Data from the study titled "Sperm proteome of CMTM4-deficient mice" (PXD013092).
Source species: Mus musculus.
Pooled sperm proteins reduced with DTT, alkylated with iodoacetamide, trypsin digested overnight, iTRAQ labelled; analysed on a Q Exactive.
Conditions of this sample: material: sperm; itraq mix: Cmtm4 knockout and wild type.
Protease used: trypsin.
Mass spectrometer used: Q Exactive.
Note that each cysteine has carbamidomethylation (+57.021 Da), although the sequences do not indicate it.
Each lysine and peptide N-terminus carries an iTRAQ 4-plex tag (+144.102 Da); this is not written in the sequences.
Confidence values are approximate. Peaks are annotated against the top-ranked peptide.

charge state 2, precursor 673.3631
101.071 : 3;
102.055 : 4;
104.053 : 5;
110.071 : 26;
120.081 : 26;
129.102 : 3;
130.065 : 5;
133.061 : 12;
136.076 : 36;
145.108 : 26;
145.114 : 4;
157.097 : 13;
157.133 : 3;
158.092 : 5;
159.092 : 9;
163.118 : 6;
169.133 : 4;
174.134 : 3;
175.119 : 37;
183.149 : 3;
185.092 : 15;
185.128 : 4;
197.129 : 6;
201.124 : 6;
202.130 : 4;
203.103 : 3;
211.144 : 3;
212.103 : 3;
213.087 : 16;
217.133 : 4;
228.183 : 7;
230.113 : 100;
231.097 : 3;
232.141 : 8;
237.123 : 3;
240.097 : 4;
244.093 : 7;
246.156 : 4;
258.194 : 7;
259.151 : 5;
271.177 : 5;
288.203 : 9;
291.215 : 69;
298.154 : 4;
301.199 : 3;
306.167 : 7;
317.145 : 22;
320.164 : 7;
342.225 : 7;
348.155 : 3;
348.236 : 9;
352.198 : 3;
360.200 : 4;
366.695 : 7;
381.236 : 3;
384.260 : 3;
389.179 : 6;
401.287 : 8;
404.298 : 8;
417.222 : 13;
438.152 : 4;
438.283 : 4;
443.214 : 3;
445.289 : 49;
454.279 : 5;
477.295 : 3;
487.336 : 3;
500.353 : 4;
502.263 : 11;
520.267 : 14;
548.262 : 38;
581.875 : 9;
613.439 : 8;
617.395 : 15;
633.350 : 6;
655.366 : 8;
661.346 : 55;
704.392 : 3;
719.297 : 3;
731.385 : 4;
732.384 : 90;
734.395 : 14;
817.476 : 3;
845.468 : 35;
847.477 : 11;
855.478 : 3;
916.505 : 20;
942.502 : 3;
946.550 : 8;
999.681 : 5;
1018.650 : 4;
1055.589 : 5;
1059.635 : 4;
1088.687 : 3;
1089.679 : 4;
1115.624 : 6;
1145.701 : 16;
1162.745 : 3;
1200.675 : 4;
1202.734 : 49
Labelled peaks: imm. Q 101.071, imm. M 104.053, y(1) 133.061, whole tag 145.108, y(2)-18 212.103, y(2)-17 213.087, y(2) 230.113, b(1) 232.141, y(3) 317.145, b(2) 360.200, b(3) 417.222, a(4) 520.267, b(4) 548.262, a(5) 633.350, b(5) 661.346, a(6) 704.392, b(6) 732.384, a(7) 817.476, b(7) 845.468, b(8) 916.505
Putative IDs:
1) SQGMLALAISPN [confident, 99%]
Mods: only the fixed ones; Error: -5.7 ppm; Share of listed intensity explained: 40%; Bond coverage: 11 of 11; Species: Mus musculus